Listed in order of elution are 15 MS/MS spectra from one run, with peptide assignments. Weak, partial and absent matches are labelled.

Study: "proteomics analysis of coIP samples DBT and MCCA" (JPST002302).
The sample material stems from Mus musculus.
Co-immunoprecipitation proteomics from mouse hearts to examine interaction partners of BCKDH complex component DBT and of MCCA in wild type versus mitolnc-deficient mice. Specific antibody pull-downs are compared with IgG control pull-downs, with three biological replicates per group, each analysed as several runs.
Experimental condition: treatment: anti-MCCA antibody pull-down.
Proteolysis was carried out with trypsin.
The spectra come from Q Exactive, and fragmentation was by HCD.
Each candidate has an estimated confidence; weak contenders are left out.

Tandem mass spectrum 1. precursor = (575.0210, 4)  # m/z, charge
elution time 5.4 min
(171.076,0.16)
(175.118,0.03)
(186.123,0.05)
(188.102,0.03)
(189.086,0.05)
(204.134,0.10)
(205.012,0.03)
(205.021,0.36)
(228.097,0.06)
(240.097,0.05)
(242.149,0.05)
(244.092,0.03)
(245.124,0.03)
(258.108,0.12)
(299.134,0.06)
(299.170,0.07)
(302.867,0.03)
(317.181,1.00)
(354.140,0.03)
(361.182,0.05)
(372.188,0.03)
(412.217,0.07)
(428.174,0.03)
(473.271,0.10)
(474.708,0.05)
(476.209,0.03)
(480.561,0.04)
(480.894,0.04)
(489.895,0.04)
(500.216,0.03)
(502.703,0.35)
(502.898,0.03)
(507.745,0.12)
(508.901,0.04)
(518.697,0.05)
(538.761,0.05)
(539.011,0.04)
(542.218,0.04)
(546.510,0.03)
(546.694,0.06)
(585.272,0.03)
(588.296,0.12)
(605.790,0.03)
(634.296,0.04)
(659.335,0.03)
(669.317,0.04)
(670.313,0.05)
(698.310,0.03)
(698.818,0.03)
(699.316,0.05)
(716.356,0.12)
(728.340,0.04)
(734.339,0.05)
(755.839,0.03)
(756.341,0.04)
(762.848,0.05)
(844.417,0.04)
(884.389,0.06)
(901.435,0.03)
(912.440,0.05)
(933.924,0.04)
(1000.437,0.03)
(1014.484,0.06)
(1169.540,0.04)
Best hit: GGP(+15.99)GSP(+15.99)GP(+15.99)KGEKGEP(+15.99)GGAGADGVP(+15.99)GK
Estimated confidence: medium
Could also be: none
What each peak is:
317.181	y3
171.076	GP(+15.99) internal
716.356	y8
588.296	y6
507.745	y12²⁺
258.108	P(+15.99)GS internal
204.134	y2
473.271	y5
299.170	y3-H2O
412.217	P(+15.99)GP(+15.99)K internal
228.097	b3
1014.484	y12
299.134	P(+15.99)GGA internal
240.097	P(+15.99)GS-H2O internal
242.149	P(+15.99)K internal
186.123	y2-H2O
699.316	b15²⁺+i
844.417	y10
756.341	b17²⁺+i
542.218	b7
728.340	y24³⁺
372.188	GEKG internal
698.818	b15²⁺
755.839	b17²⁺
244.092	GAD internal
428.174	P(+15.99)GSP(+15.99)G internal
476.209	b11-H2O²⁺
901.435	y11
546.510	y24⁴⁺
354.140	b5-H2O
659.335	y7

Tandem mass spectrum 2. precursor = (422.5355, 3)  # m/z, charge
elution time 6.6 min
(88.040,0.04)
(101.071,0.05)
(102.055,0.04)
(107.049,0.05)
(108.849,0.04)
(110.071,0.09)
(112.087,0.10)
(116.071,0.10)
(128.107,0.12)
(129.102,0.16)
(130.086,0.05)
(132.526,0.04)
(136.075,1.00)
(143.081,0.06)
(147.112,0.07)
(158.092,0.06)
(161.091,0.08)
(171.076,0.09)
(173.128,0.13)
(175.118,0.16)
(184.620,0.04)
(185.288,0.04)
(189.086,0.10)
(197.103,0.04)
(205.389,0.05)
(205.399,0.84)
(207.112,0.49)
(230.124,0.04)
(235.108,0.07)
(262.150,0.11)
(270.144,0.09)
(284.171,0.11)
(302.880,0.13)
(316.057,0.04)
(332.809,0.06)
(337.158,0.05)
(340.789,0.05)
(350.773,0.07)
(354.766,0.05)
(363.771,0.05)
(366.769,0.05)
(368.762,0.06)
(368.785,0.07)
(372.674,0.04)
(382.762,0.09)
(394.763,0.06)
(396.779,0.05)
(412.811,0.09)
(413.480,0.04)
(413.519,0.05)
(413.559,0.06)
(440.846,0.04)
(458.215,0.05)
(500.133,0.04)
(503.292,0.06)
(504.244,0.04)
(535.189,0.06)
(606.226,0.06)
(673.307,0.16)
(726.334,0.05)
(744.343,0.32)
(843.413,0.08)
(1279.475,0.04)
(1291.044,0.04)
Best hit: AYSTVATNC(+71.04)HK
Estimated confidence: fairly high
Could also be: none
Source protein: Titin (Ttn, A2ASS6)
What each peak is:
136.075	imm Y
207.112	a2
744.343	y6
129.102	y1-H2O
673.307	y5
284.171	y2
110.071	imm H
843.413	y7
147.112	y1
235.108	b2
726.334	y6-H2O
130.086	y1-NH3
458.215	y3
337.158	y5²⁺
504.244	b5-H2O
372.674	y6²⁺

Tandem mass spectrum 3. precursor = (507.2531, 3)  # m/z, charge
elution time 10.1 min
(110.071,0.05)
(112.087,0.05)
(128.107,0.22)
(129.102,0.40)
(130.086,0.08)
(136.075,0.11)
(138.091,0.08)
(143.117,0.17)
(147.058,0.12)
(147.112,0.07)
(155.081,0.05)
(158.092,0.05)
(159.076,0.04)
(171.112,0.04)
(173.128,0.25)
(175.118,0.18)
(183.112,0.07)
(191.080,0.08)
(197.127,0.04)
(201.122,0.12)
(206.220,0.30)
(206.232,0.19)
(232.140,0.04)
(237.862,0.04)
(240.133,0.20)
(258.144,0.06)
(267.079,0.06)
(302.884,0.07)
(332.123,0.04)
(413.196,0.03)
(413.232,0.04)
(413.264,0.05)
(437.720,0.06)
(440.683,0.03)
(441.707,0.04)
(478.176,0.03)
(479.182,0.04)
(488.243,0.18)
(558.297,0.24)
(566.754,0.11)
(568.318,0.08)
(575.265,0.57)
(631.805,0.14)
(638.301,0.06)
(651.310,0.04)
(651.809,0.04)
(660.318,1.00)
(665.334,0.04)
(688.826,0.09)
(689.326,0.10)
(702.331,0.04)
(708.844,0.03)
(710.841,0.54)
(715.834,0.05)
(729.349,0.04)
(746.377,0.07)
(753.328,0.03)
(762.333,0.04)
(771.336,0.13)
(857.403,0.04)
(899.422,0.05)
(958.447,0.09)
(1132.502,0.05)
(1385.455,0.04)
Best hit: VTGLC(+71.04)TC(+57.02)RPGATGR
Estimated confidence: fairly high
Could also be: none
Source protein: Laminin subunit alpha-2 (Lama2, Q60675)
What each peak is:
660.318	y12²⁺
575.265	y10²⁺
710.841	y13²⁺
173.128	a2
558.297	y6
240.133	b3-H2O
175.118	y1
488.243	y9²⁺
143.117	GL-CO internal
631.805	y11²⁺
201.122	b2
566.754	y10-NH3²⁺
958.447	y9-NH3
183.112	b2-H2O
437.720	y8²⁺
258.144	b3
158.092	y1-NH3
1132.502	y10-NH3
155.081	PG internal
112.087	imm R-NH3
171.112	GL internal
857.403	y8-NH3
159.076	TG internal
232.140	y2
651.809	y12-NH3²⁺
651.310	y12-H2O²⁺
702.331	y13-NH3²⁺

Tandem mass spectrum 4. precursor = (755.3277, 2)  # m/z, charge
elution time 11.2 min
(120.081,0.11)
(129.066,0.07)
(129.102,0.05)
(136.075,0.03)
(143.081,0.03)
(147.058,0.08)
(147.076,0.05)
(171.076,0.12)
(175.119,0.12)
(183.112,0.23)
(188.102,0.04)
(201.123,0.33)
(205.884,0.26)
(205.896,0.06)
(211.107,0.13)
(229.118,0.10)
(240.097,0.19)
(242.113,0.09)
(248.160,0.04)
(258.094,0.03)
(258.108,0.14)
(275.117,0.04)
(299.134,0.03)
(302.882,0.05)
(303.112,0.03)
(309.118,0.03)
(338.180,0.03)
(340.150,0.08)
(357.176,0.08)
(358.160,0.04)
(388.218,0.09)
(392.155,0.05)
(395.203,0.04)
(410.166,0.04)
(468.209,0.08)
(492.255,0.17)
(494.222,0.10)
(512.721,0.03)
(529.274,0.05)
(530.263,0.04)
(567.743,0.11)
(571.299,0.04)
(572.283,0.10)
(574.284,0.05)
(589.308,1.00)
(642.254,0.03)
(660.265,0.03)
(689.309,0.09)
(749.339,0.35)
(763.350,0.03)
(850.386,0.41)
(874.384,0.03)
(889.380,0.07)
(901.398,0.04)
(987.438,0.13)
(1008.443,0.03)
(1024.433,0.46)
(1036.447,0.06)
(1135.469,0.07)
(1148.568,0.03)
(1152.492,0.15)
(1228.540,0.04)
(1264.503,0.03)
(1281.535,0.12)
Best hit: EVEQC(+71.04)TC(+57.02)PPGYR
Estimated confidence: fairly high
Could also be: none
Source protein: Basement membrane-specific heparan sulfate proteoglycan core protein (Hspg2, Q05793)
What each peak is:
589.308	y5
1024.433	y8
850.386	y7
749.339	y6
201.123	a2
240.097	EQ-H2O internal
492.255	y4
1152.492	y9
258.108	EQ internal
211.107	b2-H2O
1281.535	y10
175.119	y1
567.743	y9-H2O²⁺
572.283	y5-NH3
229.118	b2
340.150	b3-H2O
357.176	VEQ internal
468.209	b4-H2O
1135.469	y9-NH3
395.203	y3
275.117	QC(+71.04)-CO internal
358.160	b3
136.075	imm Y
1264.503	y10-NH3
338.180	y2
642.254	b5-H2O
512.721	y8²⁺
303.112	QC(+71.04) internal
660.265	b5

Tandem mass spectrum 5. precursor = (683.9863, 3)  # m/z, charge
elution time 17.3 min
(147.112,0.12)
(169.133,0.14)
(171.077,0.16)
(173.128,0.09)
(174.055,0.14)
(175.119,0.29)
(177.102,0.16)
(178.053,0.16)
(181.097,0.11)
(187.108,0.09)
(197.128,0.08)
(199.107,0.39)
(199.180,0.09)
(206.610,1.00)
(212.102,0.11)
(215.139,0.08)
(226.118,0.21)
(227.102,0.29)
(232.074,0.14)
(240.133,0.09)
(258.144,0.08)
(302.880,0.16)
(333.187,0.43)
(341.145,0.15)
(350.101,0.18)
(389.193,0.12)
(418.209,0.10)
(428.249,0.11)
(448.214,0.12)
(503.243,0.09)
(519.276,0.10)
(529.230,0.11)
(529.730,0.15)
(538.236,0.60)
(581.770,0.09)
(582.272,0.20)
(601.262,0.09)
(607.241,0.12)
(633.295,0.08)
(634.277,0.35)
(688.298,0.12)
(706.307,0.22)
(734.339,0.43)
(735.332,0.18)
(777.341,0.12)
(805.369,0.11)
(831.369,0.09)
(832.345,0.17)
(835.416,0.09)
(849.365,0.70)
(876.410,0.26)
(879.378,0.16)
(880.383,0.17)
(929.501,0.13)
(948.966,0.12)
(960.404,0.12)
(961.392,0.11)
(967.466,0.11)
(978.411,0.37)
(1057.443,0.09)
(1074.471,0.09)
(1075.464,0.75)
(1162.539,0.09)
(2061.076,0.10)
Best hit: VSGISM(+15.99)DVAVPENTGQ(+0.98)DSAR
Estimated confidence: fairly high
Could also be: VSGISM(+15.99)DVAVPEN(+0.98)TGQDSAR [very low]
These differ only in where the modification sits.
Source protein: Basement membrane-specific heparan sulfate proteoglycan core protein (Hspg2, E9PZ16)
What each peak is (first sequence):
1075.464	y10
849.365	y8
538.236	y10²⁺
333.187	y3
199.107	PE-CO internal
978.411	y9
634.277	y6
175.119	y1
227.102	PE internal
876.410	b9
706.307	b7
226.118	b3-H2O
735.332	y7
350.101	SM(+15.99)D internal
832.345	y8-NH3
341.145	PEN internal
169.133	VP-CO internal
960.404	y9-H2O
448.214	y4
688.298	b7-H2O
961.392	y9-NH3
805.369	b8
529.230	y10-H2O²⁺
1057.443	y10-H2O
187.108	b2
240.133	SGI-H2O internal
197.128	VP internal
258.144	SGI internal

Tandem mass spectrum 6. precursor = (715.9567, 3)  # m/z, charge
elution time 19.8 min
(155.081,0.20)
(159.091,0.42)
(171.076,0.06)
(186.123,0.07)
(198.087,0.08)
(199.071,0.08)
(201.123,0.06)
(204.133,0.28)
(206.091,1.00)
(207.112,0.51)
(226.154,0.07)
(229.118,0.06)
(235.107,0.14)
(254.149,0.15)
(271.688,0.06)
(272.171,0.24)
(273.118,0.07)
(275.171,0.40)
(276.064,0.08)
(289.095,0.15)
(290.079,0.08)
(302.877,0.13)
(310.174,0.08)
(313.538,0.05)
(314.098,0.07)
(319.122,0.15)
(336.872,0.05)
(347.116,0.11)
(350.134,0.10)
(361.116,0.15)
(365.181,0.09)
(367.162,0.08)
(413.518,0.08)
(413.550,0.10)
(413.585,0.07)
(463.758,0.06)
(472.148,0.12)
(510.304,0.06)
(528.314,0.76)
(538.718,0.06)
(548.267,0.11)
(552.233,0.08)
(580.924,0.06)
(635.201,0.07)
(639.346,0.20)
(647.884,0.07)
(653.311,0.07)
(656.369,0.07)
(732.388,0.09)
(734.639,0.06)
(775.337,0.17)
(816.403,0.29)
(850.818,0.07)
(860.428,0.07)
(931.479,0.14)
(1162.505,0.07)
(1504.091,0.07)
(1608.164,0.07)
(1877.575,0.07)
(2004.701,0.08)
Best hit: SFDC(+57.02)EASGQC(+57.02)WC(+57.02)QPGVAGK isolated at M+2
Estimated confidence: medium
Could also be: SFDC(+57.02)EASGQ(+0.98)C(+57.02)WC(+57.02)QPGVAGK isolated at M+1 [very low]
Either deamidation, or the instrument picked a heavier isotope.
Source protein: Laminin subunit alpha-2 (Lama2, Q60675)
What each peak is (first sequence):
528.314	y6
207.112	a2
159.091	imm W
275.171	y3
816.403	y8
204.133	y2
639.346	y7-NH3
361.116	C(+57.02)EA internal
254.149	PGV internal
235.107	b2
350.134	b3
656.369	y7
273.118	SGQ internal
1162.505	y10
635.201	QC(+57.02)WC(+57.02) internal
186.123	y2-H2O

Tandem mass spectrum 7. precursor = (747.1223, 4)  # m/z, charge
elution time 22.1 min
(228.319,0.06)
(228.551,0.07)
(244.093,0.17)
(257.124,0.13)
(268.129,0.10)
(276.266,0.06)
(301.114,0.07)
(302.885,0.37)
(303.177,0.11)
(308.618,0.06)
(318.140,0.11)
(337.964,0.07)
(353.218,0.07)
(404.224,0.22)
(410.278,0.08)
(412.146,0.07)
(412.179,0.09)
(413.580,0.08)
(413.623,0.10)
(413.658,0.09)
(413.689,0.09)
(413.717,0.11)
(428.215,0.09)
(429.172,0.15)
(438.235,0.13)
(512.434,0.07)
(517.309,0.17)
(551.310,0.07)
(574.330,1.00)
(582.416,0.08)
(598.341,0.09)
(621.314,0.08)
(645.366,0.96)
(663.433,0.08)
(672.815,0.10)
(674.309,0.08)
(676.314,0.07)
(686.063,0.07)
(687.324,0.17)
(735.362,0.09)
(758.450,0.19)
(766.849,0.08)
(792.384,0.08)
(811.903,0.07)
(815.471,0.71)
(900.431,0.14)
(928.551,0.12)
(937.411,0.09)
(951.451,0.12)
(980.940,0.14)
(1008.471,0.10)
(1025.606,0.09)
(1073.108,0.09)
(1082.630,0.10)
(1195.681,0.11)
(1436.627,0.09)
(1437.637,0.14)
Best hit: GDAGQP(+15.99)GEKGPP(+15.99)GAQGPP(+15.99)GSP(+15.99)GPLGIAGLTGAR
Estimated confidence: very low
Could also be: none
What each peak is:
574.330	y6
645.366	y7
815.471	y9
404.224	y4
758.450	y8
517.309	y5
244.093	b3
429.172	b5
1437.637	b16+i
980.940	b22²⁺
438.235	P(+15.99)GPLG internal
257.124	AGQ internal
928.551	y10
1195.681	y13
303.177	y3
1082.630	y12
268.129	GPP(+15.99) internal
428.215	P(+15.99)GEK internal
598.341	y13²⁺
1436.627	b16
1025.606	y11
301.114	b4
412.146	b5-NH3

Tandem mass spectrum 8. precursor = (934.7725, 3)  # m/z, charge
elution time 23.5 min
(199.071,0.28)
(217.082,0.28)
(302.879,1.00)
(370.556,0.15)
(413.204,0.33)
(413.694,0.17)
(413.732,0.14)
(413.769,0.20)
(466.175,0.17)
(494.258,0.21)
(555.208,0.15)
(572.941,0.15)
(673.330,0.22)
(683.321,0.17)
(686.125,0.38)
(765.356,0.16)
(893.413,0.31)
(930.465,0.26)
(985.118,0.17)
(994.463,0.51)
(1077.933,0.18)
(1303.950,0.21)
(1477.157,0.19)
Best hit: ESITVGWHEPVSN(+0.98)GGSAVTGYHLEM(+15.99)K
Estimated confidence: low
Could also be: none
What each peak is:
994.463	y8
413.204	b4-H2O
893.413	y7
199.071	b2-H2O
217.082	b2
930.465	y8-CH4SO
673.330	y5
683.321	y13²⁺

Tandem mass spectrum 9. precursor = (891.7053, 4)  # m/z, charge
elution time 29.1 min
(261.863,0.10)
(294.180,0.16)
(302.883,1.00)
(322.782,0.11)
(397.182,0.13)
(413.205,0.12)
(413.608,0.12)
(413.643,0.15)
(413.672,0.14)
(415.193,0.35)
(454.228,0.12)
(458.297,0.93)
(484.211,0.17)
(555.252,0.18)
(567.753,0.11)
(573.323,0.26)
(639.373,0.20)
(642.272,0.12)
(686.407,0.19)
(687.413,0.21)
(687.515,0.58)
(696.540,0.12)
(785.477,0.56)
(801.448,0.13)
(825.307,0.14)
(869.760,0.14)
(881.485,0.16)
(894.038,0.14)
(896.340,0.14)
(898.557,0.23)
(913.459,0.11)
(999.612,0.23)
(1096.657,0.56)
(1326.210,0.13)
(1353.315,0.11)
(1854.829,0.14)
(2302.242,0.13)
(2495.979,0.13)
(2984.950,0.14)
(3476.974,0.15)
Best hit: NTAGAISAPSESTGTIIC(+57.02)KDEYEAPTIVLDPTIK isolated at M+1
Estimated confidence: low
Could also be: none
What each peak is:
458.297	y4
785.477	y7
1096.657	y10
415.193	b5
573.323	y5
898.557	y8
999.612	y9
687.413	y6+i
639.373	PTIVLD internal
686.407	y6
397.182	b5-H2O

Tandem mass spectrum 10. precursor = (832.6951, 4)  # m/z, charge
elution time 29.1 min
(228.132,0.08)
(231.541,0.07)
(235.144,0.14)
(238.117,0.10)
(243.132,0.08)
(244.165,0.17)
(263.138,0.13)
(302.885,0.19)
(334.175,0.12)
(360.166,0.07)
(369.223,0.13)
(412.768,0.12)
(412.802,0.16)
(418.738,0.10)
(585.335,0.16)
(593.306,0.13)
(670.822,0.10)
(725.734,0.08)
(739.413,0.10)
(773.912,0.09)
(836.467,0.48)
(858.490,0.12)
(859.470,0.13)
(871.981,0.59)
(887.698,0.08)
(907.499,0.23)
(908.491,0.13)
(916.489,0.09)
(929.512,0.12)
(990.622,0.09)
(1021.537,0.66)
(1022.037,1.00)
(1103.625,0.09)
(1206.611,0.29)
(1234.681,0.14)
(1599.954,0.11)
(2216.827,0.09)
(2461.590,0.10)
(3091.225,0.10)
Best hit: VYAINAAGVGPASLPSDPVTARDPVAPPGPPFPK isolated at M+2
Estimated confidence: fairly high
Could also be: none
Source protein: Titin (Ttn, A2ASS6)
What each peak is:
1022.037	y20²⁺+i
1021.537	y20²⁺
871.981	y17²⁺
836.467	y8
907.499	y9
244.165	y2
585.335	y5
235.144	a2
593.306	PPGPPF internal
263.138	b2
859.470	b9
334.175	b3
739.413	y7
418.738	y8²⁺
1103.625	y11
773.912	y15²⁺
916.489	b10
228.132	IN internal

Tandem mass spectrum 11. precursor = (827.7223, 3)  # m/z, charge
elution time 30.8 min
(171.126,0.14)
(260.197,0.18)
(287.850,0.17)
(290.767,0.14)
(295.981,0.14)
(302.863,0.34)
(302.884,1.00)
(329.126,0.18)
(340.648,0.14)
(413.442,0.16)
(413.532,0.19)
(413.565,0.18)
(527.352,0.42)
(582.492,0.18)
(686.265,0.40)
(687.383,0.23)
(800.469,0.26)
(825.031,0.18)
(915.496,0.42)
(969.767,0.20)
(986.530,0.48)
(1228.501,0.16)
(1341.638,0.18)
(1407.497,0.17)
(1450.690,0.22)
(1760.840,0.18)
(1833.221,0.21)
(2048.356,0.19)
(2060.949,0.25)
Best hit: TSTEMSQEEAEGTLADLC(+57.02)PAVLK isolated at M+1
Estimated confidence: fairly high
Could also be: none
Source protein: Titin (Ttn, A2ASS6)
What each peak is:
986.530	y9
527.352	y5
915.496	y8
800.469	y7
687.383	y6
329.126	C(+57.02)PA internal
260.197	y2

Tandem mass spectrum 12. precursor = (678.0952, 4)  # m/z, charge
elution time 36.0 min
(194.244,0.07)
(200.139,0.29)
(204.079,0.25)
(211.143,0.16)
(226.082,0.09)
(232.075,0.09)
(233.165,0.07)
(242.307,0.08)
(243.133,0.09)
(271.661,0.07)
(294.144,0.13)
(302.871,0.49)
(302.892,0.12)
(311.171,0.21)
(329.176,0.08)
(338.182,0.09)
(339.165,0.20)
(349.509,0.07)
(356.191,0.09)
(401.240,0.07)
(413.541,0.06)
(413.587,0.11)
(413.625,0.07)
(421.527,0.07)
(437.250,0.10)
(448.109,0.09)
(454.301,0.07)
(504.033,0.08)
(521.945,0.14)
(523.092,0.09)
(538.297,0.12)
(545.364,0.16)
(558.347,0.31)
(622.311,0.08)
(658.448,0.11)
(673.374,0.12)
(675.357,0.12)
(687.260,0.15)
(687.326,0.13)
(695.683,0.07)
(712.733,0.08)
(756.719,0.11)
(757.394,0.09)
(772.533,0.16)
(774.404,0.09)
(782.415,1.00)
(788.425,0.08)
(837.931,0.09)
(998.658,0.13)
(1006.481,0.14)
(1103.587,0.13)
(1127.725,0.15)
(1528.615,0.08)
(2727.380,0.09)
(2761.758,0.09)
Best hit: C(+57.02)APLFAGTEHHASLIDSLLHTVYR isolated at M+1
Estimated confidence: fairly high
Could also be: none
Source protein: Ryanodine receptor 2 (Ryr2, E9Q401)
What each peak is:
204.079	a2
1103.587	y9
675.357	y5
538.297	y4
437.250	y3
232.075	b2
338.182	y2
329.176	y5-H2O²⁺

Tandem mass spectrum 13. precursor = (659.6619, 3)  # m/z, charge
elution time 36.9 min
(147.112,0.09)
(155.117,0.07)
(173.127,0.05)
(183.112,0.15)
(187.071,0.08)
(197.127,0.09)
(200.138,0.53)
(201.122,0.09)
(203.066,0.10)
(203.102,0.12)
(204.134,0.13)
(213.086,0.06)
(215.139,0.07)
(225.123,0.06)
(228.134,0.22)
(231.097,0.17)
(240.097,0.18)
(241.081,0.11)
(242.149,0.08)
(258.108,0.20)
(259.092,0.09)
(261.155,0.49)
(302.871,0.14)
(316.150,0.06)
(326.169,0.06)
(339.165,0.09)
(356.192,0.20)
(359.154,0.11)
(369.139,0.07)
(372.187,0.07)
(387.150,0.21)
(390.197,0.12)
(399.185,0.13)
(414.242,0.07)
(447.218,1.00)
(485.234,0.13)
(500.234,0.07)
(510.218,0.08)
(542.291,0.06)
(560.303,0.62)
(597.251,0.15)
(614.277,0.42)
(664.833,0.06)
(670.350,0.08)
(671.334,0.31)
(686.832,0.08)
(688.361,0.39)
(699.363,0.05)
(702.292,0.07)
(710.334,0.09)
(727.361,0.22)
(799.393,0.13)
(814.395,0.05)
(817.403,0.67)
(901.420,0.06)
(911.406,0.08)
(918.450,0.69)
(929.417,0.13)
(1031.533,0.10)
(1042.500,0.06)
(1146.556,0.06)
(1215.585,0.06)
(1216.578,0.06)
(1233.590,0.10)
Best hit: NLQEEISDLTDQVSLSGK isolated at M+1
Estimated confidence: low
Could also be: NLQEEISDLTDQ(+0.98)VSLSGK [very low]
Either deamidation, or the instrument picked a heavier isotope.
Source protein: Myosin-7B (Myh7b, A2AQP0)
What each peak is (first sequence):
200.138	a2
614.277	b5
727.361	b6
228.134	b2
387.150	QEE internal
356.192	b3
597.251	b5-NH3
204.134	y2
485.234	b4
929.417	b8
339.165	b3-NH3
710.334	b6-NH3
147.112	y1
911.406	b8-H2O
500.234	LQEE internal
369.139	QEE-H2O internal
1042.500	b9
901.420	a8
316.150	ISD internal
814.395	b7
699.363	a6

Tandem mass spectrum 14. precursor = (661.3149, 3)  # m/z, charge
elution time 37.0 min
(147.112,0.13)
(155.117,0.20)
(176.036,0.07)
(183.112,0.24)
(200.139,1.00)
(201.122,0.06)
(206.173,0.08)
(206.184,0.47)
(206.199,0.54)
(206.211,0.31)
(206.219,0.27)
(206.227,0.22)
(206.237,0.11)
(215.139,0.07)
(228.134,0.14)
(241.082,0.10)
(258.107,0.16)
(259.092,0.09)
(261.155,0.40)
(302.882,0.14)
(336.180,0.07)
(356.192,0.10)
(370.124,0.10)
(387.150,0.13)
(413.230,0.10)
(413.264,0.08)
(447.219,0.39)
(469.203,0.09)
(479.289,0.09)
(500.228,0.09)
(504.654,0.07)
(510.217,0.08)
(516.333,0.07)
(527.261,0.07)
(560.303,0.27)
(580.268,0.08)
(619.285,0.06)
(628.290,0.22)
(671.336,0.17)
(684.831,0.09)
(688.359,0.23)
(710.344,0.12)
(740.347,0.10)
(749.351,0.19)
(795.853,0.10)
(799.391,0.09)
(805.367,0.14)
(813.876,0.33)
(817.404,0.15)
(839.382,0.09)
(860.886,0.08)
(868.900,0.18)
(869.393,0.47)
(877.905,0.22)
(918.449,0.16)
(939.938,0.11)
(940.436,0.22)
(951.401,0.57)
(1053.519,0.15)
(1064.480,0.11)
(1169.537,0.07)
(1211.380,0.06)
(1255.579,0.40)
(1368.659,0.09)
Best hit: NLQEEISDLTEQLGEGGK with a sodium ion in place of a proton (+21.982 Da) (unlocalised)
Estimated confidence: fairly high
Could also be: none
Source protein: Myosin-6 (Myh6, Q02566)
What each peak is:
200.139	a2
869.393	y16-NH3²⁺
1255.579	y12
261.155	y3
447.219	y5
813.876	y15²⁺
560.303	y6
183.112	IS-H2O internal
688.359	y7
940.436	y9
877.905	y16²⁺
628.290	y12²⁺
749.351	y14²⁺
868.900	y16-H2O²⁺
671.336	y7-NH3
258.107	QE internal
1053.519	y10
228.134	b2
805.367	y15-NH3²⁺
387.150	QEE internal
147.112	y1
241.082	EE-H2O internal
740.347	y14-H2O²⁺
356.192	b3
259.092	EE internal
839.382	y8
1368.659	y13
684.831	y13²⁺
527.261	y10²⁺
215.139	LT internal
201.122	IS internal
619.285	y12-H2O²⁺

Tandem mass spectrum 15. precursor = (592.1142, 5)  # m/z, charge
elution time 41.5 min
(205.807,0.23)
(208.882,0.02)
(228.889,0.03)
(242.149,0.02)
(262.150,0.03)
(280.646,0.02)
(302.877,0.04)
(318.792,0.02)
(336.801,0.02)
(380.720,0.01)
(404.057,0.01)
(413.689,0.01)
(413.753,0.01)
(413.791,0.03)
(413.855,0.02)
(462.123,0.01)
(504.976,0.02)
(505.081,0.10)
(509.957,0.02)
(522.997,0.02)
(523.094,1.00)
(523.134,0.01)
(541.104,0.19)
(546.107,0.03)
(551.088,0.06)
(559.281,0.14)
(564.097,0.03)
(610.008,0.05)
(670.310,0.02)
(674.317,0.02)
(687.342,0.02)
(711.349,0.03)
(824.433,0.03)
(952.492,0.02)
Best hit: EHLLM(+15.99)ALAGIDALLIQASYTQQPAESR isolated at M+1
Estimated confidence: low
Could also be: none
What each peak is:
559.281	y5
711.349	b6
262.150	y2
824.433	b7
952.492	b9
674.317	y12-H2O²⁺
687.342	y6
670.310	y6-NH3